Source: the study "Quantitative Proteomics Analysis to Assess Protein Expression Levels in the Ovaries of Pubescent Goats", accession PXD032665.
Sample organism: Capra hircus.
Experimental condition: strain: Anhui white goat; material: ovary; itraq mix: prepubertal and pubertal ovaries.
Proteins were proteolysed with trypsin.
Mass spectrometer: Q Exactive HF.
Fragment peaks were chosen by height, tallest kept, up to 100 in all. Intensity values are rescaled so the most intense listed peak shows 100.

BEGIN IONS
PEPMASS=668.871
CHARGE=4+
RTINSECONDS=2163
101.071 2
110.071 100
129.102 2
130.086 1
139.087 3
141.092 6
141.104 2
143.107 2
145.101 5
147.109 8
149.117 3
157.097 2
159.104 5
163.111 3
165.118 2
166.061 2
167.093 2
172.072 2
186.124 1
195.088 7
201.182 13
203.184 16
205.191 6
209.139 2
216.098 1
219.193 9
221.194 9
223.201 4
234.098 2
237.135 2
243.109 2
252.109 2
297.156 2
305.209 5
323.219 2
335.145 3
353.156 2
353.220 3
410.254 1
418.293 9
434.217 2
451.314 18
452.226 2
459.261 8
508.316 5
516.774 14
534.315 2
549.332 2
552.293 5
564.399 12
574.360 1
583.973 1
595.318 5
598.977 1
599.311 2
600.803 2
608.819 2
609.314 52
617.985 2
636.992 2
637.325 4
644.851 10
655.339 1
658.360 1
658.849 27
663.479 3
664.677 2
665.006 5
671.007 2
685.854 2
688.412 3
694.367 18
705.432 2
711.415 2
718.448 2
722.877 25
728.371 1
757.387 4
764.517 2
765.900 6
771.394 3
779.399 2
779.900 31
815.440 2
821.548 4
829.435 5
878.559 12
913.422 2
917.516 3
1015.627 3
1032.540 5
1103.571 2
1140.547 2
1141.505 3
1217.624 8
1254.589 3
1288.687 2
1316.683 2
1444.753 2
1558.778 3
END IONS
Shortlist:
#1 [iTRAQ8plex]-IMRPDDANVAGNVHGGTVLK[iTRAQ8plex] [0.99]
Molecular formula: C101[13C]14H194N34[15N]2O34S
Explained intensity: 71%
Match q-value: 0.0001
Order not fixed by the main ion series: P4-D5
Fragment ions: immonium H at 110.071, internal HG-CO at 167.093, internal GN at 172.072, internal HG at 195.088, internal VH-CO at 209.139, internal GGT at 216.098, internal VH at 237.135, internal AGN at 243.109, internal HGG at 252.109, tag ion at 305.209, internal HGGT at 353.156, b3^2 at 353.220, y9^3 at 410.254, b1 at 418.293, y1 at 451.314, b5^2 at 459.261, y7^2 at 508.316, b6^2 at 516.774, b2 at 549.332, b7^2 at 552.293, y2 at 564.399, b14^3 at 598.977, b14^3 M+1 at 599.311, b8-NH3^2 at 600.803, b8^2 at 609.314, b15^3 at 617.985, b16^3 at 636.992, b16^3 M+1 at 637.325, b9^2 at 658.849, y3 at 663.479, b10-NH3^2 at 685.854, b3-NH3 at 688.412, b10^2 at 694.367, b3 at 705.432, b11^2 at 722.877, y4 at 764.517, b12-NH3^2 at 771.394, b12^2 at 779.900, y5 at 821.548, b13^2 at 829.435, y6 at 878.559, b5 at 917.516, y7 at 1015.627, b6 at 1032.540, b7 at 1103.571, b8 at 1217.624, a9 at 1288.687, b9 at 1316.683, b11 at 1444.753, b12 at 1558.778